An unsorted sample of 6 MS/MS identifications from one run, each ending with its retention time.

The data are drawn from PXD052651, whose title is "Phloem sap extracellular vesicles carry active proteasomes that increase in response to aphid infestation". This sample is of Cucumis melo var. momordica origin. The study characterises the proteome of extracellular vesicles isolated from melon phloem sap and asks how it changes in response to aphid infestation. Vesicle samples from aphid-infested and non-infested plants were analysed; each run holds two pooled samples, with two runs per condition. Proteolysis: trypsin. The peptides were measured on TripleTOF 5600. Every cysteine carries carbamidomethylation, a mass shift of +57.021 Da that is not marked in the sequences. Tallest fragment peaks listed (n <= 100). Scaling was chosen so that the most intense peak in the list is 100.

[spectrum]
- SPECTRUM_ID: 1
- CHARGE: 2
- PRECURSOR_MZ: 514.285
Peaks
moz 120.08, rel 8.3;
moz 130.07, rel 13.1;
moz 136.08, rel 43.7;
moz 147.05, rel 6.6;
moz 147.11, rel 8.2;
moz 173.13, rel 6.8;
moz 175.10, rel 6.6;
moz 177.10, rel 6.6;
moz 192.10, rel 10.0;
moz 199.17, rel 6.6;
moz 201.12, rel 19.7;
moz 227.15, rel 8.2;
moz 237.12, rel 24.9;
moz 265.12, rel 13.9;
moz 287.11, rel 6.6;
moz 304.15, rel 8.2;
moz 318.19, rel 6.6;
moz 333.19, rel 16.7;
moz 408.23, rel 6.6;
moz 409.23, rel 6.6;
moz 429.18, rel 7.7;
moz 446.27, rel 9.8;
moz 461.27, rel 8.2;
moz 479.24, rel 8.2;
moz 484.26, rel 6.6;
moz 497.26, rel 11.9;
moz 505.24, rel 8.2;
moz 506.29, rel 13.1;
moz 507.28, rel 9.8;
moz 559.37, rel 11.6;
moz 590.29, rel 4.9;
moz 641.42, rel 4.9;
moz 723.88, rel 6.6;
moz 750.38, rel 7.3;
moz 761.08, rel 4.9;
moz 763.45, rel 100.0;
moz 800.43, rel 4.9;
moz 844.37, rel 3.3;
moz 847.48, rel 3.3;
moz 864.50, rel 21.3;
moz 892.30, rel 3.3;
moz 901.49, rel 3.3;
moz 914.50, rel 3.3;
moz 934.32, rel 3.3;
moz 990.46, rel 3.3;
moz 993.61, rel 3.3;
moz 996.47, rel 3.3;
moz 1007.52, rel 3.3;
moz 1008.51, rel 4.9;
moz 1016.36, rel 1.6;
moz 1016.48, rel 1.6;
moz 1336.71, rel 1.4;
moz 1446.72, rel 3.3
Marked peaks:
  147.11 y_1 +K
  333.19 y_2 +W
  446.27 y_3 +I
  763.45 y_6 +GFL
  864.50 y_7 +T
  265.12 b_2 +YT
  847.48 y_7-17
  237.12 a_2
  120.08 imm. F
  136.08 imm. Y
Match: YTGFLIWK [confident]
RT: 38.9 min

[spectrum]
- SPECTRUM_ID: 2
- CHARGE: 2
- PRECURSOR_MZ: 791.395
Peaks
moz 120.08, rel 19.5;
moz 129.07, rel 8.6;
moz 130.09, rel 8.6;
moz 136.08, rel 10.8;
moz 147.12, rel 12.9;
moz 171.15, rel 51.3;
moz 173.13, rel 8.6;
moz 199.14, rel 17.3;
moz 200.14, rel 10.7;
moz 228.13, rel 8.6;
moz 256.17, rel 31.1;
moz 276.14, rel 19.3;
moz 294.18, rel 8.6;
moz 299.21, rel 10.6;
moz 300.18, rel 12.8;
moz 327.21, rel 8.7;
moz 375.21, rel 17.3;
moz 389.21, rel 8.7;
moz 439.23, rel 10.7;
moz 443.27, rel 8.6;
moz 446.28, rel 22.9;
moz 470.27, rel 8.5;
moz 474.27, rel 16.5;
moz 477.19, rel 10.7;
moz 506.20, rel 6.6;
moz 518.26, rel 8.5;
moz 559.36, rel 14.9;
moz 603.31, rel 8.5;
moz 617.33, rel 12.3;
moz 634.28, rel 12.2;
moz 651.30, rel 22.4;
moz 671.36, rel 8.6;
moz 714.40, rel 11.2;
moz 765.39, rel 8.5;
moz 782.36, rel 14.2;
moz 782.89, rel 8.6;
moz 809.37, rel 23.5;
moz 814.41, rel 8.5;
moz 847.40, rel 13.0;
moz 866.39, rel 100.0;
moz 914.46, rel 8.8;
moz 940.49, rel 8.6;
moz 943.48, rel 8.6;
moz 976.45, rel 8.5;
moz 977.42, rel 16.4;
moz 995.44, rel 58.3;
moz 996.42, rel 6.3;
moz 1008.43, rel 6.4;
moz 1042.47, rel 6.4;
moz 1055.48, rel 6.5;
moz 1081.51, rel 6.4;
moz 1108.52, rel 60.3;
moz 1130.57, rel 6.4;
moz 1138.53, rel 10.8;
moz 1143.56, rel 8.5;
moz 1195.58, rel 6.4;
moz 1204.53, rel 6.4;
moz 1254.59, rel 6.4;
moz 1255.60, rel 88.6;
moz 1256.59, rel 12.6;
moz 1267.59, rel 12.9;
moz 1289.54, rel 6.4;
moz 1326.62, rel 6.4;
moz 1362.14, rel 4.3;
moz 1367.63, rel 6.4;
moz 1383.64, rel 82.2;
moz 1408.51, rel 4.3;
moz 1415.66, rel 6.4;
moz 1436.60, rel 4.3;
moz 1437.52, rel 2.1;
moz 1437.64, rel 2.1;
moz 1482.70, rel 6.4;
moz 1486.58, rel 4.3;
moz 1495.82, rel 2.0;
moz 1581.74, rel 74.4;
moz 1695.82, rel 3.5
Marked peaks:
  147.12 y_1 +K
  651.30 y_5
  809.37 y_7 +GT
  866.39 y_8 +G
  995.44 y_9 +E
  1108.52 y_10 +L
  1255.60 y_11 +F
  1326.62 y_12 +A
  1383.64 y_13 +G
  1482.70 y_14 +V
  199.14 b_2 +VV
  256.17 b_3 +G
  327.21 b_4 +A
  474.27 b_5 +F
  1143.56 b_12
  130.09 y_1-17
  634.28 y_5-17
  977.42 y_9-18
  1254.59 b_13-18
  171.15 a_2
  299.21 a_4
  446.28 a_5
  782.89 prec-17^2
  129.07 internal GA
  120.08 imm. F
  136.08 imm. Y
Match: VVGAFLEGGTPDEYK [confident]
RT: 31.1 min

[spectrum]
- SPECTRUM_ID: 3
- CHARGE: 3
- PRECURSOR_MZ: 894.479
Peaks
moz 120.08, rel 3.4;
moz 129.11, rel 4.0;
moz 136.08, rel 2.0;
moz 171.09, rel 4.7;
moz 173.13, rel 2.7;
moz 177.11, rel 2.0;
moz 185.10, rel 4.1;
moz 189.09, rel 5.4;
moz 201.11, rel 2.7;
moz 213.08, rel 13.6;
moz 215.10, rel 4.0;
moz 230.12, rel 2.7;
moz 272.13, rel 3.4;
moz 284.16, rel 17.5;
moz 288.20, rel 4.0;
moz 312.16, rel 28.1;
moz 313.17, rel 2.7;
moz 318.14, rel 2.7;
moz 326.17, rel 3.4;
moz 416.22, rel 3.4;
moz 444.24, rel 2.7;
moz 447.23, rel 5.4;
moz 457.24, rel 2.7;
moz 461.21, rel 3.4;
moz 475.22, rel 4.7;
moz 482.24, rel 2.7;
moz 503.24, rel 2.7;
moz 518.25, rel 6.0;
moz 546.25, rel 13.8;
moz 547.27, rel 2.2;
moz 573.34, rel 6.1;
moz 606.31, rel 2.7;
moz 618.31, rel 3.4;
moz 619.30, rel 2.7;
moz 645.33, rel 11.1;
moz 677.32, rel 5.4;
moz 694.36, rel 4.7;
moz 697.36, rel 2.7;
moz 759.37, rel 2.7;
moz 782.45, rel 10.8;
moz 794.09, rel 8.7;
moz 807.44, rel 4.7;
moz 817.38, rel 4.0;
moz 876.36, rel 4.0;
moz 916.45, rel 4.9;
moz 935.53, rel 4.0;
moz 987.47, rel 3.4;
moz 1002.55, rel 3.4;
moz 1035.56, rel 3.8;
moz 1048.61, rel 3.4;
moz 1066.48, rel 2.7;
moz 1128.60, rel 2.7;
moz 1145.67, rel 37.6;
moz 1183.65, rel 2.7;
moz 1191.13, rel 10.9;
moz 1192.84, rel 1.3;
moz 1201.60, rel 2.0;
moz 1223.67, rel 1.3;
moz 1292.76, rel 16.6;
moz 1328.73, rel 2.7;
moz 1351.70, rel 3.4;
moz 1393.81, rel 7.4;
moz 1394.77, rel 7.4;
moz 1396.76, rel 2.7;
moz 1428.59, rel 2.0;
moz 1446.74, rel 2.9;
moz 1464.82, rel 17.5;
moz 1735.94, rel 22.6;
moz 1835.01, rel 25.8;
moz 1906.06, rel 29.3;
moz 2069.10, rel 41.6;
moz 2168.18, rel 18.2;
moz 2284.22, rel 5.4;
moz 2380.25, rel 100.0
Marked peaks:
  694.36 y_5
  807.44 y_6 +L
  935.53 y_7 +K
  1048.61 y_8 +L
  1145.67 y_9 +P
  573.34 y_9^2
  1292.76 y_10 +F
  1464.82 y_12 +AT
  782.45 y_13^2 +V
  1735.94 y_15 +GD
  1835.01 y_16 +V
  1906.06 y_17 +A
  2069.10 y_18 +Y
  2168.18 y_19 +V
  2380.25 y_21 +PD
  794.09 y_21^3
  189.09 b_2 +TS
  677.32 y_5-17
  284.16 b_3-18
  215.10 internal DV
  272.13 internal VGD
  312.16 internal PDV
  475.22 internal PDVY
  645.33 internal PDVYAV
Match: TSIPDVYAVGDVATFPLKLYNELR [confident]
RT: 48.8 min

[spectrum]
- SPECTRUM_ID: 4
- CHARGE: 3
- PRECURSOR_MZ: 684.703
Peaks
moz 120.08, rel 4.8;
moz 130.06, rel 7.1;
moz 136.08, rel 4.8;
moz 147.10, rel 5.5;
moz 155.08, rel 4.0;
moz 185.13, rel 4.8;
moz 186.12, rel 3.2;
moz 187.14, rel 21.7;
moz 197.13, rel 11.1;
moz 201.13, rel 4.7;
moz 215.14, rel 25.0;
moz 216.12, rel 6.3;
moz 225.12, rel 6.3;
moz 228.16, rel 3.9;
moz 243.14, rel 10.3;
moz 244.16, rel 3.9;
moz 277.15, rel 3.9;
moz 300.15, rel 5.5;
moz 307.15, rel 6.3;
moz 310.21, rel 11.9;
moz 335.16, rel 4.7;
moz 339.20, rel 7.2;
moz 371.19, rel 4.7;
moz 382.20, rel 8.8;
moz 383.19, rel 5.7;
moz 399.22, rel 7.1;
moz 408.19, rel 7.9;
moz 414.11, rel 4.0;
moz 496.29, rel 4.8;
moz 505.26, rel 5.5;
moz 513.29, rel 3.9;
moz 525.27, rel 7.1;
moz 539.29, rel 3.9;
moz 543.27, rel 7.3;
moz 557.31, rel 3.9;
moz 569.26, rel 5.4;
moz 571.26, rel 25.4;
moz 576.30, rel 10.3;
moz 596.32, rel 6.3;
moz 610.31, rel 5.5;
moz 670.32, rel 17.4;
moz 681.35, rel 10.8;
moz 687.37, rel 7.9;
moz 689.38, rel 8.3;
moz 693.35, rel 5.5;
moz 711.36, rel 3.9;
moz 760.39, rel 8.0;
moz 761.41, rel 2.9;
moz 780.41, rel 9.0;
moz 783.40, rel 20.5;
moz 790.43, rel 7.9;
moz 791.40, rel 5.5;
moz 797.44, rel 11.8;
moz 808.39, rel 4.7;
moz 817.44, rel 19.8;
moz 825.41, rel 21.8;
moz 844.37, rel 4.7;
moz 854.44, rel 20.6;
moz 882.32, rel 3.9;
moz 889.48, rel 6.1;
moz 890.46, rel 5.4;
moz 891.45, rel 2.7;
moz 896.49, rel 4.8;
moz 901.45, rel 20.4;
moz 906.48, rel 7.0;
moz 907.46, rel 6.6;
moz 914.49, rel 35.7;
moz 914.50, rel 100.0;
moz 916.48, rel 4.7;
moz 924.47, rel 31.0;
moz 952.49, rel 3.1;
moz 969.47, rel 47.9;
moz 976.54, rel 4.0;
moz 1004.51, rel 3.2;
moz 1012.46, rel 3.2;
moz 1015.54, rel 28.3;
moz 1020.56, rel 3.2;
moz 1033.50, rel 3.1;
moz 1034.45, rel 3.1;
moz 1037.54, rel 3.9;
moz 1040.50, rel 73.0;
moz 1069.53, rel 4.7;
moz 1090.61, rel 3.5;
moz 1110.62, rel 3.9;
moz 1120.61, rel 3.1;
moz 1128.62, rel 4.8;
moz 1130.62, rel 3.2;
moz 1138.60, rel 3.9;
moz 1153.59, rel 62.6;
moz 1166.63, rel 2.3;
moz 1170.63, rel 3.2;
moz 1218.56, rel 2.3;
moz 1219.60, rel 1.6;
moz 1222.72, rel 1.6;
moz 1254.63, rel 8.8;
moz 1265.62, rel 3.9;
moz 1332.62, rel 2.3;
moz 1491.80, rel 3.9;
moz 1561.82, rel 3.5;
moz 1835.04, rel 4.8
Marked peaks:
  505.26 y_5
  576.30 y_6 +A
  689.38 y_7 +L
  817.44 y_9 +GA
  914.50 y_10 +P
  1015.54 y_11 +T
  1128.62 y_12 +L
  243.14 b_2 +EL
  543.27 b_5 +VNS
  711.36 b_7 +PA
  825.41 b_8 +N
  924.47 b_9 +V
  1138.60 b_11 +LT
  896.49 y_10-18
  1110.62 y_12-18
  1491.80 y_16-18
  790.43 y_17-17^2
  225.12 b_2-18
  525.27 b_5-18
  693.35 b_7-18
  808.39 b_8-17
  906.48 b_9-18
  907.46 b_9-17
  1120.61 b_11-18
  215.14 a_2
  339.20 internal PGAL
  382.20 internal PANV
Match: ELVNSPANVLTPGALAAEASK [confident]
RT: 36.3 min

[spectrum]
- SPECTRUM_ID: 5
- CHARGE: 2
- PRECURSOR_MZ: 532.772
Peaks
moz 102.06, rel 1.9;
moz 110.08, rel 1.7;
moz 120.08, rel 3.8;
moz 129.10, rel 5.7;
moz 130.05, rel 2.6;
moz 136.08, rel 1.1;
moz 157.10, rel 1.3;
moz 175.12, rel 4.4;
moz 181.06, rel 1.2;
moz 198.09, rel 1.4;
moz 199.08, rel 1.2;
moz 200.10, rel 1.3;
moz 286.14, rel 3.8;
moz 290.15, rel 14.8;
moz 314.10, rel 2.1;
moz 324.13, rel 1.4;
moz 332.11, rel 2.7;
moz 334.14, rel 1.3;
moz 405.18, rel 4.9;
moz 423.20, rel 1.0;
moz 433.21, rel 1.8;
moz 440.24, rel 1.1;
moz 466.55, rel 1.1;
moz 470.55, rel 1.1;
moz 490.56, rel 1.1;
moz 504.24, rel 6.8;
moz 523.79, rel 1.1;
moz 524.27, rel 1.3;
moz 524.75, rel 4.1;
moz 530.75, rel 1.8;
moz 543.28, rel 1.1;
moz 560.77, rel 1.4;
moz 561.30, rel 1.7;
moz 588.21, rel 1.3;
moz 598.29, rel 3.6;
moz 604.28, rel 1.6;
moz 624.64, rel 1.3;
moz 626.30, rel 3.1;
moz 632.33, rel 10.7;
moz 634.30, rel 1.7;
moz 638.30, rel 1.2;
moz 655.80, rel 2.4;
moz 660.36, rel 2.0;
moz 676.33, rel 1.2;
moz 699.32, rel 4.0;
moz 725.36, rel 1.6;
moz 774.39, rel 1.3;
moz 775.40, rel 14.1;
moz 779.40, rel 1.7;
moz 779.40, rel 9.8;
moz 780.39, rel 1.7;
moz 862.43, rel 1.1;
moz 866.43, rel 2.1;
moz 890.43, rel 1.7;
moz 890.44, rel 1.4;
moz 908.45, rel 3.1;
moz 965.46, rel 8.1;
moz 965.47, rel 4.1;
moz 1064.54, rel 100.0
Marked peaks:
  175.12 y_1 +R
  290.15 y_2 +D
  405.18 y_3 +D
  504.24 y_4 +V
  632.33 y_5 +K
  779.40 y_6 +F
  908.45 y_7 +E
  965.47 y_8 +G
  157.10 b_2 +VG
  286.14 b_3 +E
  433.21 b_4 +F
  561.30 b_5 +K
  660.36 b_6 +V
  775.40 b_7 +D
  890.43 b_8 +D
  129.10 a_2
  862.43 a_8
  1064.54 prec
  102.06 imm. E
  120.08 imm. F
Match: VGEFKVDDR [confident]
RT: 19.6 min

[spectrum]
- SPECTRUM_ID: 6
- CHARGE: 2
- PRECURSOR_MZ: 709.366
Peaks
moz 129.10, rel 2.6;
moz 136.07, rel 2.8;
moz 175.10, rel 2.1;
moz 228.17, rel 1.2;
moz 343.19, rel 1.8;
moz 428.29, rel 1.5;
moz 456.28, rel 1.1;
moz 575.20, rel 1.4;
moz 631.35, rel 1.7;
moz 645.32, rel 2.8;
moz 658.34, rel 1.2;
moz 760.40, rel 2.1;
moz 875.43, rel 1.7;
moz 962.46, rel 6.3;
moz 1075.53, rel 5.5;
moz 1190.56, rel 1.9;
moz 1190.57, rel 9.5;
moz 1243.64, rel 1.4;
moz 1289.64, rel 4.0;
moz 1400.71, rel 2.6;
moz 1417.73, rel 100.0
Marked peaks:
  631.35 y_5
  760.40 y_6 +E
  875.43 y_7 +D
  962.46 y_8 +S
  1075.53 y_9 +I
  1190.56 y_10 +D
  1289.64 y_11 +V
  645.32 y_11^2
  228.17 b_2 +KV
  456.28 b_4 +DI
  658.34 b_6 +SD
  428.29 a_4
  1417.73 prec
Match: KVDISDEAQKER [confident]
RT: 16.3 min